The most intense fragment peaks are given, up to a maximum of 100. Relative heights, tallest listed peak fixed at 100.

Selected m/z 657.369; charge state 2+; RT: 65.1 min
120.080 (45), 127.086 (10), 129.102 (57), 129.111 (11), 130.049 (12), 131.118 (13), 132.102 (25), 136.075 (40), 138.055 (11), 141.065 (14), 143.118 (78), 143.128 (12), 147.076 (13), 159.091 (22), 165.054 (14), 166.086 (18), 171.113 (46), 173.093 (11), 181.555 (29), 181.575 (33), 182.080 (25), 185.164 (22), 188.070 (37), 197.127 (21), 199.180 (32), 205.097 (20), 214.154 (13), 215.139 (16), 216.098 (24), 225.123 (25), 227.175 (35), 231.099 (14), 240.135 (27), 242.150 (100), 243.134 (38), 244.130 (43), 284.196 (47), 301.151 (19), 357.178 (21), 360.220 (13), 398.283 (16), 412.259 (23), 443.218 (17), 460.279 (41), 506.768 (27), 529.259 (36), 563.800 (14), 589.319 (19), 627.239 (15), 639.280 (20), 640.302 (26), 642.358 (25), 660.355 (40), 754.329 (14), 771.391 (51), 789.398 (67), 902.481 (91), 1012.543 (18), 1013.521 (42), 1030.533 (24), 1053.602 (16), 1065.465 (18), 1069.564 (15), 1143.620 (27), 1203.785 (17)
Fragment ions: 132.102 = y1, 460.279 = y4, 589.319 = y5, 660.355 = y6, 789.398 = y7, 902.481 = y8, 1030.533 = y9, 1143.620 = y10, 171.113 = b2, 284.196 = b3, 412.259 = b4, 1053.602 = b10, 243.134 = y2-H2O, 771.391 = y7-H2O, 1012.543 = y9-H2O, 1013.521 = y9-NH3, 506.768 = y9-H2O²⁺, 563.800 = y10-NH3²⁺, 143.118 = a2, 214.154 = internal LQ-CO, 242.150 = internal LQ
Ranked matches: {"AVLQIEAEKAEL": "very strong, 99%"}
PTMs: none
Monoisotopic mass: 1312.7238 Da
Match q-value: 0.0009
Taxon: Homo sapiens
Order taken from the database: A1-V2, K9-A10

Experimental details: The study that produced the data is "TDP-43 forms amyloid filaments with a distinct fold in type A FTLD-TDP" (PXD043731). Biological source: Homo sapiens. Digested with chymotrypsin. MS instrument: Orbitrap Eclipse | fragmentation: HCD.